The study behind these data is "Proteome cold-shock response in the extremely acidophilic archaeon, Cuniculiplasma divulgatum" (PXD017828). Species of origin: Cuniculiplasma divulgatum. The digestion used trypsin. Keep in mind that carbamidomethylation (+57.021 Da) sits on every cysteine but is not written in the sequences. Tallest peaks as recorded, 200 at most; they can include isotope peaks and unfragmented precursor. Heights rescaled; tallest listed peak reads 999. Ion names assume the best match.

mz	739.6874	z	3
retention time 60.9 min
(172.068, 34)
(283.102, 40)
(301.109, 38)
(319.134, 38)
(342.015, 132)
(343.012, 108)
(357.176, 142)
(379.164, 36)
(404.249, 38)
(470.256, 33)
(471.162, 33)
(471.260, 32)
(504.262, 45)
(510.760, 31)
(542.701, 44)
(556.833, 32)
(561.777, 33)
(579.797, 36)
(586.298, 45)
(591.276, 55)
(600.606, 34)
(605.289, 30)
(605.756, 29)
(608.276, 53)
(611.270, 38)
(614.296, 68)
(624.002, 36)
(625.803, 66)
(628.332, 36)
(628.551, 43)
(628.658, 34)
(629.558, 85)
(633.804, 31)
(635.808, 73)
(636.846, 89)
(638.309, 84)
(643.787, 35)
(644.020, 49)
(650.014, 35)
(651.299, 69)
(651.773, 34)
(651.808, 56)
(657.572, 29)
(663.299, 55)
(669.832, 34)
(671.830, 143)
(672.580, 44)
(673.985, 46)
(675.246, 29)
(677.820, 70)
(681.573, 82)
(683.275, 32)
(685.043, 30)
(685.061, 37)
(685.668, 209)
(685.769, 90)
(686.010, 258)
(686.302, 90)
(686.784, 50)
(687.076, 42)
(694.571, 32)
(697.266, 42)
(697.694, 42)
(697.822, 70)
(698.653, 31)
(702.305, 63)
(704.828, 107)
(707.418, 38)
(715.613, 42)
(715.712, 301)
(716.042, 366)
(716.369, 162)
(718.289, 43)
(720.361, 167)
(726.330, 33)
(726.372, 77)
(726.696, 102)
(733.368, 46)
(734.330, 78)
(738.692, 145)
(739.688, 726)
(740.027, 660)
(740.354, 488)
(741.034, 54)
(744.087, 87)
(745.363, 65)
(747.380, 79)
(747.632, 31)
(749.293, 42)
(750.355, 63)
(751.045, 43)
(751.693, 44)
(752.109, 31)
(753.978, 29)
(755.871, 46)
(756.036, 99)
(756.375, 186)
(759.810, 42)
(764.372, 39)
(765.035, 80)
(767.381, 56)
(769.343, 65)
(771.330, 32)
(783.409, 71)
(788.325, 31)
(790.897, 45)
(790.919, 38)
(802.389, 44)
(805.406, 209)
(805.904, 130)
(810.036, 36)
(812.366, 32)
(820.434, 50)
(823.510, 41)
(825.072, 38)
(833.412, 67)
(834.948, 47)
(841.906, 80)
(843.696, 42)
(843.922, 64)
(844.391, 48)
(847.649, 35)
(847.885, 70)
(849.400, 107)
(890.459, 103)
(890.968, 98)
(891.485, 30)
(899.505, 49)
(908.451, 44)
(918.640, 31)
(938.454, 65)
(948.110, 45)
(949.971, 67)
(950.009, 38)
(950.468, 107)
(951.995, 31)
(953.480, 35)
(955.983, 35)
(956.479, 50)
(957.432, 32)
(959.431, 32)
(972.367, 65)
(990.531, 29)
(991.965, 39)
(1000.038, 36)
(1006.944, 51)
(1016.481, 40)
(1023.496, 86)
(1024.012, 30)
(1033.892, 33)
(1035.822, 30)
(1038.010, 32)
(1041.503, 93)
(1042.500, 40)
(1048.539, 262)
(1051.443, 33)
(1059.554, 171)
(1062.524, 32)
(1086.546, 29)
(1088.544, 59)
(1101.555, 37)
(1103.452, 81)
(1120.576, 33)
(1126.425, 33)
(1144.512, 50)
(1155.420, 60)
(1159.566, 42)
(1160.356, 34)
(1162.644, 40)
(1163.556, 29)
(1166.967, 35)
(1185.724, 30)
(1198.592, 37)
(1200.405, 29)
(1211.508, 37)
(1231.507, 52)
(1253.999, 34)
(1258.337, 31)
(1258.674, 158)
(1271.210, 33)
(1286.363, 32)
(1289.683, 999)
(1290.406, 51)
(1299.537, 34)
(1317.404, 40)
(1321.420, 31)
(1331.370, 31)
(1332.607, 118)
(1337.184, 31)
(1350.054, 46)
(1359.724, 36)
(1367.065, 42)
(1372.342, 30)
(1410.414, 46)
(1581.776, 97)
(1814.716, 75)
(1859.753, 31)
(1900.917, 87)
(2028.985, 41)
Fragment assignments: 669.832 = y13++, 726.372 = y14++, 790.897 = y15++, 949.971 = y18++, 1023.496 = y19++, 319.134 = b3, 2028.985 = y19-NH3, 749.293 = b7-NH3, 739.688 = parent+++, 740.027 = parent+++ 13C, 950.468 = y18++ 13C
Possible peptides:
1. GNFGNFEITAFGSDKTPESAK (prob. 60%)
2. something else (prob. 40%)